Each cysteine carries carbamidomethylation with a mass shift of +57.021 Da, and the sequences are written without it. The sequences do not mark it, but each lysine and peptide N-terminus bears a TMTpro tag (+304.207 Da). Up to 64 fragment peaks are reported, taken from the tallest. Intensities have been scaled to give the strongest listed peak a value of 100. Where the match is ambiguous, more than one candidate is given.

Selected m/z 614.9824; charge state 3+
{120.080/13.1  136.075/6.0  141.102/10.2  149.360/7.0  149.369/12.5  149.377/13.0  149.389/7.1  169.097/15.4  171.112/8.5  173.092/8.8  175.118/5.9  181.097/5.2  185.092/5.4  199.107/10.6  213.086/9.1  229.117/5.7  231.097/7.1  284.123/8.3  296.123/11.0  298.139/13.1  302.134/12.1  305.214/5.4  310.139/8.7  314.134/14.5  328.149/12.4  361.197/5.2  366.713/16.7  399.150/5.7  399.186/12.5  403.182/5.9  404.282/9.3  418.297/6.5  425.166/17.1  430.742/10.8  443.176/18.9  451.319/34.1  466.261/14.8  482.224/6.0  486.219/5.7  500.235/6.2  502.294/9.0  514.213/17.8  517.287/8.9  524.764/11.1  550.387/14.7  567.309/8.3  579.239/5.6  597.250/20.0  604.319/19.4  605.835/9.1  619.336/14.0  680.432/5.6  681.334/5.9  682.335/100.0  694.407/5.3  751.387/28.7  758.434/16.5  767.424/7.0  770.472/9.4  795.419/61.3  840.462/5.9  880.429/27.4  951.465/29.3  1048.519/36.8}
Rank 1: DFDIPAEFSGVWR [0.99]
Modified residues: only the fixed ones; Chemical formula: C80[13C]7H124N18[15N]2O24; Mass error: -1.0 ppm; Share of listed intensity explained: 46%; Cleavages seen: 10 of 12; Protein match: Chloride intracellular channel protein 2 (CLIC2, O15247); Position in protein: 202-214; Order taken from the database: D1-F2, G10-V11
Fragment ions:
ion	m/z
y1	175.12
y2	361.20
y4	517.29
y5	604.32
y6	751.39
y7	880.43
y8	951.47
y9	1048.52
y9(2+)	524.76
b2	567.31
b3	682.34
b4	795.42
a4	767.42
internal PA-CO	141.10
internal PA	169.10
internal DI	229.12
internal PAE	298.14
immonium F	120.08
whole tag	305.21

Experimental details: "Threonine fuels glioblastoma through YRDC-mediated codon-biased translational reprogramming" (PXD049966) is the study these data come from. This sample is of Homo sapiens origin. Experimental condition: strain: GSC456; material: glioblastoma stem cells; health: glioblastoma; fraction: 04. Protease for the digest: trypsin. Mass spectrometer: Orbitrap Fusion Lumos. Fragmentation method: HCD.